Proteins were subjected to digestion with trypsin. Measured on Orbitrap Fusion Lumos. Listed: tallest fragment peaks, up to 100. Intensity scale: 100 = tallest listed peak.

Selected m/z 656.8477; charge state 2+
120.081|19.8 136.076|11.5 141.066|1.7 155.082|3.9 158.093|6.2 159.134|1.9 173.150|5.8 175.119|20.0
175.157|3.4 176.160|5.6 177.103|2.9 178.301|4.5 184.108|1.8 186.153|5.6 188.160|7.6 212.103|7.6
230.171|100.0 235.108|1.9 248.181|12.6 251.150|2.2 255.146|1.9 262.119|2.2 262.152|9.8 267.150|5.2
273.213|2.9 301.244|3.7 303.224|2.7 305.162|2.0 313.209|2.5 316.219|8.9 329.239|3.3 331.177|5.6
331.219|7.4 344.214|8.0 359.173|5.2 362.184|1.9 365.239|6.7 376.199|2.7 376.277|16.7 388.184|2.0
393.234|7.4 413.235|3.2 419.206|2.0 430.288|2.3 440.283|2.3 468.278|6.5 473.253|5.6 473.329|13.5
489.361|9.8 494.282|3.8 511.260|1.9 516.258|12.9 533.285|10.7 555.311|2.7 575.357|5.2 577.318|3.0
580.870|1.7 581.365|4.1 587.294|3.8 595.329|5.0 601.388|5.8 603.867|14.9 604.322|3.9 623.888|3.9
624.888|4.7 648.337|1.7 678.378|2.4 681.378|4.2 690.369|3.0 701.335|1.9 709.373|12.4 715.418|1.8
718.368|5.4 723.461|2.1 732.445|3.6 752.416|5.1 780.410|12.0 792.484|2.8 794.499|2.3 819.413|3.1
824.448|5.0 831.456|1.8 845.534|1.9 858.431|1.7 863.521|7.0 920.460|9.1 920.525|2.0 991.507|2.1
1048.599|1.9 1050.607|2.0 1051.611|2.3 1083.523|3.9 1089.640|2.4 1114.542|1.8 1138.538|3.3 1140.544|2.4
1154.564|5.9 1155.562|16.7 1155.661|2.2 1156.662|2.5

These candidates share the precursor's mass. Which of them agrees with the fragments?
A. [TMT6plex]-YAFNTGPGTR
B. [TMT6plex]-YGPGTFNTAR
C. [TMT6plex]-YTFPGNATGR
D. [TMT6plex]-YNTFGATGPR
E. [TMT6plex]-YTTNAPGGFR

E.

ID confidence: 0.99
Peak identities: {"175.119": "y1 +R", "533.285": "y5", "604.322": "y6 +A", "718.368": "y7 +N", "819.413": "y8 +T", "920.460": "y9 +T", "393.234": "b1 +[TMT6plex]-Y", "494.282": "b2 +T", "595.329": "b3 +T", "709.373": "b4 +N", "780.410": "b5 +A", "991.507": "b8 +PGG", "158.093": "y1-17", "305.162": "y2-17", "362.184": "y3-17", "419.206": "y4-17", "516.258": "y5-17", "587.294": "y6-17", "701.335": "y7-17", "577.318": "b3-18", "365.239": "a1", "681.378": "a4", "752.416": "a5", "648.337": "prec-17^2", "212.103": "internal-PGG", "262.119": "internal-GGF", "359.173": "internal-PGGF", "388.184": "internal-TTNA", "120.081": "F immonium", "136.076": "Y immonium", "230.171": "tag ion"}